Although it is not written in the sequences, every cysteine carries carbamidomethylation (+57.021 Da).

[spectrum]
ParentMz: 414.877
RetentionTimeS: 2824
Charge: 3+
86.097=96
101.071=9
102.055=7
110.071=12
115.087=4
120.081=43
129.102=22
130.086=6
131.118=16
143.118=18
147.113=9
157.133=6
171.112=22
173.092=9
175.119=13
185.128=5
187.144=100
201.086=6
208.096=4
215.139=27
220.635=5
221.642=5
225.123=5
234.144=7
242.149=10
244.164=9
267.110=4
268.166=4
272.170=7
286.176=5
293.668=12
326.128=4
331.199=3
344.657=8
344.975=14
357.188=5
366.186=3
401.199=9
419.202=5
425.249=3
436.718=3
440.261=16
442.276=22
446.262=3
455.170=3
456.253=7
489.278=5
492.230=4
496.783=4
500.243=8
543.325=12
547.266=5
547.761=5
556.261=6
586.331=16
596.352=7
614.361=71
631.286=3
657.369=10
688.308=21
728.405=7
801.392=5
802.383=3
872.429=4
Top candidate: LQEALGMHESK
Estimated confidence: 99%
Explained intensity: 33%
Bond coverage: 8 of 10
Annotated peaks: 147.113 y(1), 234.144 y(2), 500.243 y(4), 631.286 y(5), 688.308 y(6), 344.657 y(6)^2, 801.392 y(7), 401.199 y(7)^2, 872.429 y(8), 436.718 y(8)^2, 242.149 b(2), 129.102 y(1)-H2O, 130.086 y(1)-NH3, 173.092 y(3)-H2O^2, 492.230 y(9)-H2O^2, 556.261 y(10)-H2O^2, 225.123 b(2)-NH3, 326.128 internal GMH, 455.170 internal GMHE, 86.097 imm. L/I, 101.071 imm. Q, 102.055 imm. E, 110.071 imm. H

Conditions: The study's record names Homo sapiens and Mus musculus. Protein cleavage by trypsin. The instrument in this experiment was Q Exactive.